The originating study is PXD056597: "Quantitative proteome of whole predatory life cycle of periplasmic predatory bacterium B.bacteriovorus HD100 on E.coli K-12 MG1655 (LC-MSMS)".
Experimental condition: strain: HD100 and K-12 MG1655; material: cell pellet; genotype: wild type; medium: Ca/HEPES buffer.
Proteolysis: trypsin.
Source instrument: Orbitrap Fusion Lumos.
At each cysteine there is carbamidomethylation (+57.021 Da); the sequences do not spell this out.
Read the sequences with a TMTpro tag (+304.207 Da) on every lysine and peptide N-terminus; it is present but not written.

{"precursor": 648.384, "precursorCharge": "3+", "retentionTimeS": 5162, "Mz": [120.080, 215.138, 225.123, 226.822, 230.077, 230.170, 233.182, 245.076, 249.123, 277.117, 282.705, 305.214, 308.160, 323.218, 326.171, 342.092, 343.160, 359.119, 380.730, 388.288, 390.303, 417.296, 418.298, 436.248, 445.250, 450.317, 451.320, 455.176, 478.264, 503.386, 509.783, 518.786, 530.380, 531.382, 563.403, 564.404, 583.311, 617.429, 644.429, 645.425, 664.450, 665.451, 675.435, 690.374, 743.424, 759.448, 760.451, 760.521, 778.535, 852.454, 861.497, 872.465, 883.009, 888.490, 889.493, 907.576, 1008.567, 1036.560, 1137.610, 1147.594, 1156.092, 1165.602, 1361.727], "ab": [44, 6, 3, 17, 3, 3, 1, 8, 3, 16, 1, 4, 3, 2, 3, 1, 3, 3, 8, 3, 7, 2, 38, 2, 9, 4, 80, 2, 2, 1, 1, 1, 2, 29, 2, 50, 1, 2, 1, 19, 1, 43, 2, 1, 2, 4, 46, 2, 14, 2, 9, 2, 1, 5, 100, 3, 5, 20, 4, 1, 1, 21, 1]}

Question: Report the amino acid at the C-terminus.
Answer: K = lysine.

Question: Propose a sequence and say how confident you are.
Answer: IINDEFELTLK
Match confidence: 99%

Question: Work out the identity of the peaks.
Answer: 451.320 [y1] | 564.404 [y2] | 282.705 [y2²⁺] | 665.451 [y3] | 778.535 [y4] | 907.576 [y5] | 418.298 [b1] | 531.382 [b2] | 645.425 [b3] | 760.451 [b4] | 889.493 [b5] | 1036.560 [b6] | 1165.602 [b7] | 760.521 [y4-H2O] | 743.424 [b4-NH3] | 872.465 [b5-NH3] | 1147.594 [b7-H2O] | 1361.727 [b9-H2O] | 390.303 [a1] | 503.386 [a2] | 617.429 [a3] | 861.497 [a5] | 1008.567 [a6] | 1137.610 [a7] | 215.138 [internal-LT] | 230.077 [internal-ND] | 245.076 [internal-DE] | 249.123 [internal-EF-CO] | 277.117 [internal-EF] | 343.160 [internal-IND] | 359.119 [internal-NDE] | 120.080 [imm(F)] | 305.214 [intact tag]

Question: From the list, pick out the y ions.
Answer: y1, y2, y3, y4 and y5.